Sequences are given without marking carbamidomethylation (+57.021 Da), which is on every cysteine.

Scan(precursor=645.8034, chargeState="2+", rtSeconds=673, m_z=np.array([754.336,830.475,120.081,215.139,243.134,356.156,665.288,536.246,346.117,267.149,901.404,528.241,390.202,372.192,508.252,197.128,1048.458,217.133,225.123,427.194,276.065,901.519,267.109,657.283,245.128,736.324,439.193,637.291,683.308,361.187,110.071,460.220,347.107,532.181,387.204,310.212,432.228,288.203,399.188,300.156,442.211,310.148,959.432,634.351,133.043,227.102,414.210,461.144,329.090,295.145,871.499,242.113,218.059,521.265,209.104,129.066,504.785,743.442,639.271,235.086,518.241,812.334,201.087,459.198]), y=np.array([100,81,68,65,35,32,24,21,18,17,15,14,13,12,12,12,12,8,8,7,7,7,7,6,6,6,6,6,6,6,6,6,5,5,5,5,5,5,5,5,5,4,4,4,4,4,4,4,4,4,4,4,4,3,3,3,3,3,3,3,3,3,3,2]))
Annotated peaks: 356.16 y3 +HEA; 427.19 y4 +A; 528.24 y5 +T; 657.28 y6 +E; 754.34 y7 +P; 901.40 y8 +F; 243.13 b2 +EI; 390.20 b3 +F; 201.09 y2-H2O; 639.27 y6-H2O; 736.32 y7-H2O; 225.12 b2-H2O; 372.19 b3-H2O; 215.14 a2; 637.29 precursor-NH3++; 209.10 int(AH); 217.13 int(FP-CO); 227.10 int(PE); 245.13 int(FP); 267.11 int(HE); 267.15 int(FF-CO); 295.15 int(FF); 310.15 int(TAH); 399.19 int(PETA); 439.19 int(ETAH); 536.25 int(PETAH); 665.29 int(PETAHE); 110.07 immonium H; 120.08 immonium F
First choice: EIFFPETAHEA
Match probability: 99%
Modifications: none
Backbone bonds with an ion: 7 of 10
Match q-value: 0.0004
Precursor neutral mass: 1289.592 Da
Residues whose order the peaks leave open: E1-I2, H9-A11

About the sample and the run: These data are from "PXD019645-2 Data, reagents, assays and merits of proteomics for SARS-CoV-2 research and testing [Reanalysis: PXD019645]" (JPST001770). Proteolysis was carried out with trypsin. MS/MS acquired on Orbitrap Fusion Lumos.